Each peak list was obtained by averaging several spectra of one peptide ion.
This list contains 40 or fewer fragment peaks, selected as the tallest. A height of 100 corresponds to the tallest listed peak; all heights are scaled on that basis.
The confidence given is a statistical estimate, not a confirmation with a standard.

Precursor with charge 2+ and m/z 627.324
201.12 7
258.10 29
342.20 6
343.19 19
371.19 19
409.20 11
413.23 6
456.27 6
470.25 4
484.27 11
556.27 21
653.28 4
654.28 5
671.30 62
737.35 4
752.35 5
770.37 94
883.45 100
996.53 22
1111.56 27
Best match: AADILVN[Deamidated]FFDK
Assignment confidence: 0.99
PTMs: deamidation on N7
Backbone bonds with an ion: 7 of 10
Source protein: Sucrose synthase 1 (SH-1, P04712)
Protein's organism: Zea mays
Assignments: 258.10: b_3+, 342.20: internal-DIL, 343.19: a_4+, 371.19: b_4+, 409.20: y_3+, 413.23: internal-ADIL, 456.27: a_5+, 484.27: b_5+, 556.27: y_4+, 653.28: y_5-H2O+, 654.28: y_5-NH3+, 671.30: y_5+, 752.35: y_6-H2O+, 770.37: y_6+, 883.45: y_7+, 996.53: y_8+, 1111.56: y_9+

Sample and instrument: Organism of origin: Zea mays. MS2 fragmentation method: CID.